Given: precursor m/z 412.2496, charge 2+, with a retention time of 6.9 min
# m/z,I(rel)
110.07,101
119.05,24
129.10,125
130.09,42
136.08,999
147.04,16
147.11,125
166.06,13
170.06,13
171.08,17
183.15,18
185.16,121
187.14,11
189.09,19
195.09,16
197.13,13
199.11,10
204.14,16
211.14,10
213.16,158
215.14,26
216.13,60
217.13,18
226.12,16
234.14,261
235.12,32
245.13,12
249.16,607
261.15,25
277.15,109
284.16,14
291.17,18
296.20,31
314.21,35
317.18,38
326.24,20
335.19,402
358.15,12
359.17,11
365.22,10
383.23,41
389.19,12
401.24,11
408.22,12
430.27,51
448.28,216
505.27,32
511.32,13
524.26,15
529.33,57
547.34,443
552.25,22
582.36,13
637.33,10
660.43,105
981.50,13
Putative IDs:
  YIVLTSK: almost certain
Theoretical neutral mass: 822.4851 Da
Bond coverage: 6 of 6
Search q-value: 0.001
Measured neutral mass: 822.485 Da
Order taken from the database: none
Peak labels: 129.10: y1-H2O+, 130.09: y1-NH3+, 136.08: Y immonium, 147.11: y1+, 171.08: internal-TS-H2O, 185.16: internal-IV-CO, 187.14: internal-LT-CO, 189.09: internal-TS, 197.13: internal-LT-H2O, 213.16: internal-IV, 215.14: internal-LT, 216.13: y2-H2O+, 234.14: y2+, 249.16: a2+, 277.15: b2+, 296.20: internal-VLT-H2O, 314.21: internal-VLT, 317.18: y3-H2O+, 326.24: internal-IVL, 335.19: y3+, 401.24: internal-VLTS, 430.27: y4-H2O+, 448.28: y4+, 529.33: y5-H2O+, 547.34: y5+, 660.43: y6+

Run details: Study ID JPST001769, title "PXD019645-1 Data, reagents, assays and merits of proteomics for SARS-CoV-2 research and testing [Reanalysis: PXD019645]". Enzyme: trypsin. What were the spectra measured on? Orbitrap Fusion Lumos.